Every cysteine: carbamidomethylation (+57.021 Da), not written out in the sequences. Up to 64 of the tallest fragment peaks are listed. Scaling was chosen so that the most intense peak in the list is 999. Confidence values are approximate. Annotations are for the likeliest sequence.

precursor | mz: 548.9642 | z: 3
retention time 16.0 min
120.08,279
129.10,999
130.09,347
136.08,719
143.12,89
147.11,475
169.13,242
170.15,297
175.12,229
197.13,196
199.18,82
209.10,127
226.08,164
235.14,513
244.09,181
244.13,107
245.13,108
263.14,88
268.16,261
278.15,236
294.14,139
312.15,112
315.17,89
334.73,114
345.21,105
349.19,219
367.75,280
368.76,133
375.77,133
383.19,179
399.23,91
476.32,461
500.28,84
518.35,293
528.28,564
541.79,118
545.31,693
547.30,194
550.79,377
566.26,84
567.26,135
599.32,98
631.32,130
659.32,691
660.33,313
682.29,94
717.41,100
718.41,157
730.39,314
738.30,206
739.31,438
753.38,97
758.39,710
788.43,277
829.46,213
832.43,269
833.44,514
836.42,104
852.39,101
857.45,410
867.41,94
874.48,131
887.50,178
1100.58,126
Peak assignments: 129.10 y1-H2O, 130.09 y1-NH3, 147.11 y1, 268.16 int(PVA), 278.15 y2, 312.15 int(DPV), 349.19 y3, 383.19 int(DPVA), 399.23 b3, 500.28 a4, 528.28 b4, 541.79 b9-H2O++, 545.31 y5, 550.79 b9++, 599.32 b10++, 631.32 a5, 659.32 b5, 660.33 y6, 730.39 a6, 758.39 b6, 788.43 y7, 829.46 a7, 857.45 b7, 887.50 y8, 1100.58 b9
Call: RIEEMVVKDPVAMK, secure, 99%
Calculated mass: 1643.8739 Da; Precursor mass error: -1.9 ppm; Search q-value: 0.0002; From protein: Amidohydrolase (Cthe_1777, A3DGB9); Residues: 142-155; Organism: Acetivibrio thermocellus; Measured neutral mass: 1643.871 Da; Stretches of unproven order: R1-E3

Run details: Cleaved with trypsin. Tandem mass spectra were obtained on Q Exactive by means of HCD fragmentation.